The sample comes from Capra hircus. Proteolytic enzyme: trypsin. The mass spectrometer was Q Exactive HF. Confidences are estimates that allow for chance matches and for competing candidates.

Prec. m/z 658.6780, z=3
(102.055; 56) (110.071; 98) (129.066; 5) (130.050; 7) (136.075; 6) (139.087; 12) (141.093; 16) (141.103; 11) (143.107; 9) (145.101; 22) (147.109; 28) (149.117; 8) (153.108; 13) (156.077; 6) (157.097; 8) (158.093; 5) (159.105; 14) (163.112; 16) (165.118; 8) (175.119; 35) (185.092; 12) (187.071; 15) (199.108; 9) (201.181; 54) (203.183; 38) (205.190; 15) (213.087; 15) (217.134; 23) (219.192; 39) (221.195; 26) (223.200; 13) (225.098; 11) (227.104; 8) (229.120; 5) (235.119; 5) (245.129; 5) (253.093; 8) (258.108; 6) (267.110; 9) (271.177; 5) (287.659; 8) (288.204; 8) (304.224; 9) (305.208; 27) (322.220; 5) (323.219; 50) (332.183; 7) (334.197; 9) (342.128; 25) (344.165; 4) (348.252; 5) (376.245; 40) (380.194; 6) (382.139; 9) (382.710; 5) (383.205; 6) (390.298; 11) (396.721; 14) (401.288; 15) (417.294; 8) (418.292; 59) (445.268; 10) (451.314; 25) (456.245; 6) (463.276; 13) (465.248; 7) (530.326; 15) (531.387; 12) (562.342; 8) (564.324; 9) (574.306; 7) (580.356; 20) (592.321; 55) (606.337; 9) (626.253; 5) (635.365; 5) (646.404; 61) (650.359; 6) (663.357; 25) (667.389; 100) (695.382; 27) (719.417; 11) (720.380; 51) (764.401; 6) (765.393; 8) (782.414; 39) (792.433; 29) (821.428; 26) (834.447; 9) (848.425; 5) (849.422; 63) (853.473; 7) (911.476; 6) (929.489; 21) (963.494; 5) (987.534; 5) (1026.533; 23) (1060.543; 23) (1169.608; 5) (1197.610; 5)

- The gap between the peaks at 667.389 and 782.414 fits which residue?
  gap=115.025; residue=asparagine (N) with deamidation; residue mass=115.027

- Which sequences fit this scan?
  1) [iTRAQ8plex]-ASEAGEVPFN[Deamidated]HEILR	very high

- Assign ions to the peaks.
  667.389: y5 | 110.071: imm(H) | 849.422: b6 | 102.055: imm(E) | 592.321: b3 | 720.380: b5 | 376.245: b1 | 782.414: y6 | 175.119: y1 | 821.428: a6 | 663.357: b4 | 1026.533: y8 | 929.489: y7 | 401.288: y3 | 530.326: y4 | 463.276: b2 | 445.268: b2-H2O | 564.324: a3 | 334.197: y5++ | 765.393: y6-NH3 | 288.204: y2 | 574.306: b3-H2O | 465.248: y7++ | 650.359: y5-NH3 | 764.401: y6-H2O | 380.194: int HEI | 383.205: y6-NH3++ | 911.476: y7-H2O | 456.245: y7-H2O++ | 258.108: int EAG | 271.177: y2-NH3 | 158.093: y1-NH3 | 635.365: a4 | 348.252: a1 | 626.253: int PFN[Deamidated]HE | 382.710: y6-H2O++